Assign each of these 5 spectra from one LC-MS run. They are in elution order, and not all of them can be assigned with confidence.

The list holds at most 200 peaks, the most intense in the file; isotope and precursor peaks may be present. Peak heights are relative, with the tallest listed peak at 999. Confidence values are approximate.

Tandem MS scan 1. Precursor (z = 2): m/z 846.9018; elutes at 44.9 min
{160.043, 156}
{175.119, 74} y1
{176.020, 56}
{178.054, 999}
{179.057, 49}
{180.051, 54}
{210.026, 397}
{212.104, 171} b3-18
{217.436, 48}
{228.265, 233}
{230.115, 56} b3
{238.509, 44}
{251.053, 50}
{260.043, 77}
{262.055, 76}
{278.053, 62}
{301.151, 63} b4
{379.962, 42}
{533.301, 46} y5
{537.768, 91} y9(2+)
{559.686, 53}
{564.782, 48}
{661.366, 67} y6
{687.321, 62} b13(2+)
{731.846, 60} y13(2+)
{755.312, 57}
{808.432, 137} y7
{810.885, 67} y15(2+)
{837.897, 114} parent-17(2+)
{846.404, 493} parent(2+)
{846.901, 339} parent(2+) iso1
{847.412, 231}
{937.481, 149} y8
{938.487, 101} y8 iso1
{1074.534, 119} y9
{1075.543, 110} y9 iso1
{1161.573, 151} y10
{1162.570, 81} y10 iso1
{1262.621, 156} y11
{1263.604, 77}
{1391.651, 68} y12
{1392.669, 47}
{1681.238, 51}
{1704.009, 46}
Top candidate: ASAAETSHEFQTLGSR with an M+1 precursor
Confidence: 0.99
Other possibilities: none

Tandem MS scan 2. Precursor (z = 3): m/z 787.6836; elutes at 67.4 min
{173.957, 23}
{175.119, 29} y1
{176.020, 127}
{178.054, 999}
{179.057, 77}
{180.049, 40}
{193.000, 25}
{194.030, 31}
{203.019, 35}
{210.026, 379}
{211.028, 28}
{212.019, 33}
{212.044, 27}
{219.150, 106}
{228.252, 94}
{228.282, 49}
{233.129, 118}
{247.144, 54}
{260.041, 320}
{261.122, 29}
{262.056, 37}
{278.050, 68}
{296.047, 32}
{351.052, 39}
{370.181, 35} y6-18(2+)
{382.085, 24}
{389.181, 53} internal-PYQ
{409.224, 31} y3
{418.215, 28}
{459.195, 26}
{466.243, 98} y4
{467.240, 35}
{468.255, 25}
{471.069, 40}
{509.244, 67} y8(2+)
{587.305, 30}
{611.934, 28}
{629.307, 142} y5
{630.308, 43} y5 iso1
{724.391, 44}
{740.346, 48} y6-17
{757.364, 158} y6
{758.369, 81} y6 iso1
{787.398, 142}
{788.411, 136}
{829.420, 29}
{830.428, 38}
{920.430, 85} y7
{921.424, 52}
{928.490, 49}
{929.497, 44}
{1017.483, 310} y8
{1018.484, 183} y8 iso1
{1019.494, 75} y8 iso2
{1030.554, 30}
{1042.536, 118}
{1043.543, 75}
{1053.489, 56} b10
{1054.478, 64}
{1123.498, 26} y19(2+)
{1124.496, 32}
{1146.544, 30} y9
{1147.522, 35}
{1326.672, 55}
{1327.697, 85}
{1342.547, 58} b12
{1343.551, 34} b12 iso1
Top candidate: LGITGQHC[Carbamidomethyl]DAC[Carbamidomethyl]EPYQYGFSR with an M+2 precursor
Confidence: 0.90
Other possibilities: none

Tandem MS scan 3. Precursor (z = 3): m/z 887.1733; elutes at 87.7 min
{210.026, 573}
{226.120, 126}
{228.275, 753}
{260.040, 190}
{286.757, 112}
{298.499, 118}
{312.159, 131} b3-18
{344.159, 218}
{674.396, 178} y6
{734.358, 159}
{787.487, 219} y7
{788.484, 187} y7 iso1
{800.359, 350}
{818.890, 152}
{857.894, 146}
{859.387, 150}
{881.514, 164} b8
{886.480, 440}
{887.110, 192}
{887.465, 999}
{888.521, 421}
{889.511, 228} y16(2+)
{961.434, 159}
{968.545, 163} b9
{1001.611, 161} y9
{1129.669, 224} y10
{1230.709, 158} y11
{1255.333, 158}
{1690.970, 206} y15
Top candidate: ESLKPQVVSPYTVTQLTLSGNLKR with an M+1 precursor
Confidence: 0.90
Other possibilities: none

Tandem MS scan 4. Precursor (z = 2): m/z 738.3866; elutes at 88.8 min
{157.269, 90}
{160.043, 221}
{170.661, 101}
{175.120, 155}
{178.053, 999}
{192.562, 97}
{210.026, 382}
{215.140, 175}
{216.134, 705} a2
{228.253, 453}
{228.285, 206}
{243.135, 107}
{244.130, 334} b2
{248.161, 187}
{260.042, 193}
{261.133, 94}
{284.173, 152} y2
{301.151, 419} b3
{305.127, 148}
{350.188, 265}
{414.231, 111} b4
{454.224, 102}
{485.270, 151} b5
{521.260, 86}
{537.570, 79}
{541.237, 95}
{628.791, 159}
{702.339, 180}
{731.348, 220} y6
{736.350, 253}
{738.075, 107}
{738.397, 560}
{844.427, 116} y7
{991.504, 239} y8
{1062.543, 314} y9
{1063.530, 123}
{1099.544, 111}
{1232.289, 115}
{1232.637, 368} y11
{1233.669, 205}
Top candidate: [Carbamidomethyl]-SVGIAFIGNFEHK
Confidence: 0.60
Other possibilities: none

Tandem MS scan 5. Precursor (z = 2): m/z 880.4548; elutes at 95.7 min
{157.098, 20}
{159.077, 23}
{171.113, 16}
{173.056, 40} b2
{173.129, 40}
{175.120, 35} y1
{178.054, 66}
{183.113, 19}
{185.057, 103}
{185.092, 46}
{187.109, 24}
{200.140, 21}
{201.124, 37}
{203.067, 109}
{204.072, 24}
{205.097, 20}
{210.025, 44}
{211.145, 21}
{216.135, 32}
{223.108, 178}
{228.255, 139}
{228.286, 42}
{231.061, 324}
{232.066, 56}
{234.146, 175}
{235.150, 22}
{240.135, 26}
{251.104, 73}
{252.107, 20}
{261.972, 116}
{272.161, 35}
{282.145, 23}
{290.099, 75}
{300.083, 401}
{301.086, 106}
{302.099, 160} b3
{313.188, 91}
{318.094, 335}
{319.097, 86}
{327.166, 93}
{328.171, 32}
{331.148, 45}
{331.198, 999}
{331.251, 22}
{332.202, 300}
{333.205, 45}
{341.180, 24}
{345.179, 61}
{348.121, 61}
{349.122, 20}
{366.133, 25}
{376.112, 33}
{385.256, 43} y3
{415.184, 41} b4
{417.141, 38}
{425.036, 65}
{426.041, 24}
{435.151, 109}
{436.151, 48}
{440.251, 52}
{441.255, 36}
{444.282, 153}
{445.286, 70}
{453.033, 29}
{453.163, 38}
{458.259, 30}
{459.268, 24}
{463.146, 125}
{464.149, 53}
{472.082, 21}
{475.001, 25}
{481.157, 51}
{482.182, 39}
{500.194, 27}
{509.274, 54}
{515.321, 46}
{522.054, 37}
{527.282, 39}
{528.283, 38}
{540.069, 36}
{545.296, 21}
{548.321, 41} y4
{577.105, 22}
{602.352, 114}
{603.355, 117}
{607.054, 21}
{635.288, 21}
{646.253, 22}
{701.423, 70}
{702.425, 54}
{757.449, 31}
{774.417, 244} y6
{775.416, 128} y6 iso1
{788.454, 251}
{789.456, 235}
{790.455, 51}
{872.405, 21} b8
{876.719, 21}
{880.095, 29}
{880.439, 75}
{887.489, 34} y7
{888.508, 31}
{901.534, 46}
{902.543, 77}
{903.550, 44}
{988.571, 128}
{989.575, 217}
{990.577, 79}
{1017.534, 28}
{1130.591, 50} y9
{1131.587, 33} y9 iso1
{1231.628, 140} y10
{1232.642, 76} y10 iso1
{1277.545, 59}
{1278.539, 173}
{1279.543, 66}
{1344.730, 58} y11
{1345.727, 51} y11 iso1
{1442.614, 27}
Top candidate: DGEILTNEIPEYPLR with an M+1 precursor
Confidence: 0.90
Other possibilities: none

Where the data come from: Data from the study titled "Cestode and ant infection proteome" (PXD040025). The sample is from Temnothorax nylanderi. Protein digestion was performed with trypsin. The mass spectrometer used was Q Exactive HF, with HCD as the fragmentation method.